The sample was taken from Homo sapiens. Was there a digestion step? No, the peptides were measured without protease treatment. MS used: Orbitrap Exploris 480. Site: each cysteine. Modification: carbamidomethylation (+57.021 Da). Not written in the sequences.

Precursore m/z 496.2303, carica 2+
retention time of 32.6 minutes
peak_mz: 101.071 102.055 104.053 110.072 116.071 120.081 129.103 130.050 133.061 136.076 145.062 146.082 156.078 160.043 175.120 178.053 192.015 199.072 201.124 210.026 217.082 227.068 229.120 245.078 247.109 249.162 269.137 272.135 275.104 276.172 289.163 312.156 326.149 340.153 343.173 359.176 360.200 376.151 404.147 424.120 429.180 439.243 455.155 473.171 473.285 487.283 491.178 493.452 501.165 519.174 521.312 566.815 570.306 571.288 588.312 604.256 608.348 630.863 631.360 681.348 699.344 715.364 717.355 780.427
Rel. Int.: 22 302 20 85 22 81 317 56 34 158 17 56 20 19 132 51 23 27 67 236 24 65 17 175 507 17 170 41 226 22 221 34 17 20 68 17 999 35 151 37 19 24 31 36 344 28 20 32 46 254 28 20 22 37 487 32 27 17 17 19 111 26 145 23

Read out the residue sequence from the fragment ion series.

The neutral mass calculated from the precursor m/z 496.2303 and charge 2+ is 990.446 Da.

With water plus a proton (19.018) as the starting point, the y ladder from the C-terminus reads:
y1 175.120: +156.102 = R
y2 289.163: +114.043 = N
y3 360.200: +71.037 = A
y4 473.285: +113.085 = L/I
y5 588.312: +115.027 = D
y6 717.355: +129.043 = E
What remains between the final y ion and the whole peptide (MH+)? 274.10 = a gap consistent with H + H

Beginning at a proton (1.007), read the b ions from the N-terminus:
b? 275.104: +274.097 = a gap, not read here
b? 404.147: +129.043 = E
b? 519.174: +115.027 = D

Partial sequence: {274.097}EDLANR. Any L could be I.

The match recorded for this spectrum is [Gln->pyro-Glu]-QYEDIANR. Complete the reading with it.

- [Gln->pyro-Glu]-QY: calculated 274.095, observed 274.097
Peptide mass: 990.441 Da (calculated).

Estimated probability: 99%
Fragment ions: [(101.071, "imm. Q"), (102.055, "imm. E"), (136.076, "imm. Y"), (175.120, "y1"), (201.124, "int DI-CO"), (217.082, "int ED-CO"), (227.068, "int ED-H2O"), (229.120, "int DI"), (245.078, "int ED"), (247.109, "a2"), (272.135, "y2-NH3"), (275.104, "b2"), (289.163, "y2"), (343.173, "y3-NH3"), (360.200, "y3"), (376.151, "a3"), (404.147, "b3"), (473.285, "y4"), (491.178, "a4"), (501.165, "b4-H2O"), (519.174, "b4"), (570.306, "y5-H2O"), (571.288, "y5-NH3"), (588.312, "y5"), (699.344, "y6-H2O"), (717.355, "y6")]